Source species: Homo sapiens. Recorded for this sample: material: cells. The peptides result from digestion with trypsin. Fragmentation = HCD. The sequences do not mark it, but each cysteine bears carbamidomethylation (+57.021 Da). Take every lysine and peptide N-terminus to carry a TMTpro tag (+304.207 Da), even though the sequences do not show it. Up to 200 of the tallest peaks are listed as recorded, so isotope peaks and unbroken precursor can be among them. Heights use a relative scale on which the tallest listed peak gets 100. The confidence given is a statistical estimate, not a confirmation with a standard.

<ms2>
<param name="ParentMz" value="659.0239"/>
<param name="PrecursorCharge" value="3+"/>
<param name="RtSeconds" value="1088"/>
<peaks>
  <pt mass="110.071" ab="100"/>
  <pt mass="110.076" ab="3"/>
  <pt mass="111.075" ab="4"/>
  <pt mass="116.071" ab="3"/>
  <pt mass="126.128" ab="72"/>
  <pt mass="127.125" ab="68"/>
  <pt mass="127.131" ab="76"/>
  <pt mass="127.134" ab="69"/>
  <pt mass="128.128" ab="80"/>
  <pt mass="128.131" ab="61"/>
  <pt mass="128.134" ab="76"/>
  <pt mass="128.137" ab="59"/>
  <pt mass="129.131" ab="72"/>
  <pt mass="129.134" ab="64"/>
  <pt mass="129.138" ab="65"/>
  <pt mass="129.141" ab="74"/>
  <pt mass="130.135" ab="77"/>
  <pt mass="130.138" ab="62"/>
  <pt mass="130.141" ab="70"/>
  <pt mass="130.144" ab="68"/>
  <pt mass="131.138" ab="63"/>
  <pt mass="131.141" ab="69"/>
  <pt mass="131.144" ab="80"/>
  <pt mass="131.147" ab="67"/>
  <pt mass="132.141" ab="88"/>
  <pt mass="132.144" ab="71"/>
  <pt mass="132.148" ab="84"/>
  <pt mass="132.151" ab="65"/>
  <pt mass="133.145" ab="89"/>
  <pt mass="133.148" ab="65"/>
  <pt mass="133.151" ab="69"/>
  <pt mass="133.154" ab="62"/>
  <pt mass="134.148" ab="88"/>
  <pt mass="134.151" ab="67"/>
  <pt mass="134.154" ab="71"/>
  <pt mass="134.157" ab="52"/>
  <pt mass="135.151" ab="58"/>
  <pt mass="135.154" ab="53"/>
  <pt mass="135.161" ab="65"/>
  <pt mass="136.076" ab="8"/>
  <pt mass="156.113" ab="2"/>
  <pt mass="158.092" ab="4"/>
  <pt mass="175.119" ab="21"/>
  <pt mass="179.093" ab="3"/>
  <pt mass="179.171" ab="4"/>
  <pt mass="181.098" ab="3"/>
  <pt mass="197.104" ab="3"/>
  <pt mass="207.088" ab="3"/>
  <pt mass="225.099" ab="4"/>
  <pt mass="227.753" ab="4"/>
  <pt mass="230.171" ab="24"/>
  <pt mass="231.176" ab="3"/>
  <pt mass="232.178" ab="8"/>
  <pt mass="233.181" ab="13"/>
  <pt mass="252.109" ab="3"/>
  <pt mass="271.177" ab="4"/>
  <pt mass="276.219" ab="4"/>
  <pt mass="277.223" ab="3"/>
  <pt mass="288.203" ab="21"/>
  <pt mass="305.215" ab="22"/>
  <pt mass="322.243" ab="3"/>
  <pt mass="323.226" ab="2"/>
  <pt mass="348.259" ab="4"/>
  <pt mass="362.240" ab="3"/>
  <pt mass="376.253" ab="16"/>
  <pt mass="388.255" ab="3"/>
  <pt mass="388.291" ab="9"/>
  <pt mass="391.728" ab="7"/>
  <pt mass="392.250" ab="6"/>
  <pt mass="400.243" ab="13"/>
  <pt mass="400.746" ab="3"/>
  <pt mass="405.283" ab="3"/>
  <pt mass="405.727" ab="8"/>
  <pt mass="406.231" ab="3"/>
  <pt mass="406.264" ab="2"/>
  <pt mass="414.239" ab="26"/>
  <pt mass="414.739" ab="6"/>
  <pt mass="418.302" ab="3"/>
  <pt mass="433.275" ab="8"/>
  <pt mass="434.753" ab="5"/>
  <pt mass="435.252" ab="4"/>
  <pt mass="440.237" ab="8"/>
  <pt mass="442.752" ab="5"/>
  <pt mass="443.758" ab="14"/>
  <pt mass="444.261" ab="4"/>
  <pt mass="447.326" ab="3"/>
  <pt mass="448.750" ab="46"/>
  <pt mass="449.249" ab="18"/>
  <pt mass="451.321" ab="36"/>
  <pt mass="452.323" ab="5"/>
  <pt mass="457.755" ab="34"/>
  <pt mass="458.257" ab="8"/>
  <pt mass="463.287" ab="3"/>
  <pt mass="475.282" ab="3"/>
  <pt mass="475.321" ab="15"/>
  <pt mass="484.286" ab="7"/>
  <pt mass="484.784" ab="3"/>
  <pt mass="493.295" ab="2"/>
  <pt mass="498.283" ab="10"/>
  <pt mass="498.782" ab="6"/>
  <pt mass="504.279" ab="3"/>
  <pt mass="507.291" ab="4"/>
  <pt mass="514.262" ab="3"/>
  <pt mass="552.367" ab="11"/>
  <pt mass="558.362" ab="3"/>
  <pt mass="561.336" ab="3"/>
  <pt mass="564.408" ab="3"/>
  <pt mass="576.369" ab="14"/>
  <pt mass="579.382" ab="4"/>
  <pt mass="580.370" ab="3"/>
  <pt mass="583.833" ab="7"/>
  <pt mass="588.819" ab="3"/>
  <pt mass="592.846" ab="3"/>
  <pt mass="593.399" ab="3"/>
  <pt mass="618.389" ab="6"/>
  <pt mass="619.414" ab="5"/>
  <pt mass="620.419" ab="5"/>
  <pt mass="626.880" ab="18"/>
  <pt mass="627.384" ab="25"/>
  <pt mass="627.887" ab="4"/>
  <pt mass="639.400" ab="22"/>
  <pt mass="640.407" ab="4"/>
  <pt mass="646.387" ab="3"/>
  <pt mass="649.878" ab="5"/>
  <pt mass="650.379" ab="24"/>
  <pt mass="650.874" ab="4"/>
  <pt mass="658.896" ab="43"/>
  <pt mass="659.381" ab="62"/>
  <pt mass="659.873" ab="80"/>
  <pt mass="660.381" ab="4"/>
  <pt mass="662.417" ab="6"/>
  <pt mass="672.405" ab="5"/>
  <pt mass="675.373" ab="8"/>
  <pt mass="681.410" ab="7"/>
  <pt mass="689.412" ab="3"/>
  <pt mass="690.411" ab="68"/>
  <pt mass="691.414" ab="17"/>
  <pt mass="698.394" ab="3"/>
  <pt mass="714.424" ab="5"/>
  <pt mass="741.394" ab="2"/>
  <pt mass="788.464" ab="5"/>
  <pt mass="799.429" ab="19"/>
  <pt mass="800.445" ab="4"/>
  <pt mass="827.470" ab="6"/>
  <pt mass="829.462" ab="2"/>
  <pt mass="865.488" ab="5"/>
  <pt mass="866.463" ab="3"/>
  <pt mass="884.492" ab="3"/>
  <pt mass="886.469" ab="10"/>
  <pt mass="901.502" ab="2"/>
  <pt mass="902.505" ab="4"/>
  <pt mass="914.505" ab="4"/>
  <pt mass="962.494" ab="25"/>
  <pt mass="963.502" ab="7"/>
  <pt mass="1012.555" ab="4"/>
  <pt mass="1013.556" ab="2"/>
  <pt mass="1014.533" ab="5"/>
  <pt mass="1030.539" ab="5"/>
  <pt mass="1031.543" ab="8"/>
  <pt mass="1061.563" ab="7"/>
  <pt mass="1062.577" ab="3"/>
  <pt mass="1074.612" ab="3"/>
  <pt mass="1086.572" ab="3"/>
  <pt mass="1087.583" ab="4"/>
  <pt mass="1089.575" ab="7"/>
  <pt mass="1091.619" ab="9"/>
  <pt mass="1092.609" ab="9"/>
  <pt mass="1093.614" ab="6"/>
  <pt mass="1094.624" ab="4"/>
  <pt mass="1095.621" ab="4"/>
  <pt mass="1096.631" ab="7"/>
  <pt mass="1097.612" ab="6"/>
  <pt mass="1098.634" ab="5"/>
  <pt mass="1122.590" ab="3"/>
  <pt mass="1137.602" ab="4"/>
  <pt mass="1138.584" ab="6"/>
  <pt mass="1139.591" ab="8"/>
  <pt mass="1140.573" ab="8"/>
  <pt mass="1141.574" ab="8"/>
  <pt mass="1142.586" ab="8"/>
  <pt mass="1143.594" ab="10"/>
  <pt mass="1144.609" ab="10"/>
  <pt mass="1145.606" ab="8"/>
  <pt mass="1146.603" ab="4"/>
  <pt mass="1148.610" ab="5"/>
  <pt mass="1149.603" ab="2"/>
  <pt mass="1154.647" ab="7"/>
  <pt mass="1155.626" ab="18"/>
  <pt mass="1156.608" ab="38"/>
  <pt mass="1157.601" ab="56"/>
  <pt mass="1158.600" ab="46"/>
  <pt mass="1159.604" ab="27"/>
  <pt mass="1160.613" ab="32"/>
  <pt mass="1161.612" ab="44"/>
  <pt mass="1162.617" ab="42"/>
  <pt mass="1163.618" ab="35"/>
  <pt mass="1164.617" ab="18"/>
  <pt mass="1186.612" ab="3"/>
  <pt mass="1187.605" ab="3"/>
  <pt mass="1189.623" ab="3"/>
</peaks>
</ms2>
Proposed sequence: AVTNHSVYCSTK 99%
Elemental formula: C73[13C]14H141N19[15N]4O26S | Monoisotopic mass: 1974.0490 Da | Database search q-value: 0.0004 | Protein: L-xylulose reductase (DCXR, Q7Z4W1) | Precursor neutral mass: 1974.050 Da | Order not shown by the fragments: none
Peak labels: 110.071 immonium H, 111.075 immonium H M+1, 126.128 reporter ion, 127.125 reporter ion, 127.131 reporter ion, 127.134 reporter ion, 128.128 reporter ion, 128.131 reporter ion, 128.134 reporter ion, 128.137 reporter ion, 129.131 reporter ion, 129.134 reporter ion, 129.138 reporter ion, 129.141 reporter ion, 130.135 reporter ion, 130.138 reporter ion, 130.141 reporter ion, 130.144 reporter ion, 131.138 reporter ion, 131.141 reporter ion, 131.144 reporter ion, 131.147 reporter ion, 132.141 reporter ion, 132.144 reporter ion, 132.148 reporter ion, 132.151 reporter ion, 133.145 reporter ion, 133.148 reporter ion, 133.151 reporter ion, 133.154 reporter ion, 134.148 reporter ion, 134.151 reporter ion, 134.154 reporter ion, 134.157 reporter ion, 135.151 reporter ion, 135.154 reporter ion, 135.161 reporter ion, 136.076 immonium Y, 197.104 internal HS-CO, 207.088 internal HS-H2O, 225.099 internal HS, 252.109 internal NH, 305.215 cleaved tag, 348.259 a1, 376.253 b1, 405.727 b5-NH3 2+, 406.231 b5-NH3 2+ M+1, 414.239 b5 2+, 414.739 b5 2+ M+1, 447.326 a2, 448.750 b6-H2O 2+, 449.249 b6-H2O 2+ M+1, 451.321 y1, 452.323 y1 M+1, 457.755 b6 2+, 458.257 b6 2+ M+1, 475.321 b2, 498.283 b7-H2O 2+, 498.782 b7-H2O 2+ M+1, 507.291 b7 2+, 552.367 y2, 558.362 b3-H2O, 576.369 b3, 588.819 b8 2+, 639.400 y3, 640.407 y3 M+1, 662.417 a4, 672.405 b4-H2O, 690.411 b4, 691.414 b4 M+1, 799.429 y4, 827.470 b5, 914.505 b6, 962.494 y5, 963.502 y5 M+1, 1061.563 y6
Looks chimeric with: QGANINEIR, charge 2, m/z 659.87; its peaks: 175.119 y1, 288.203 y2, 561.336 b3, 675.373 b4, 788.464 b5, 886.469 y8, 902.505 b6, 1031.543 b7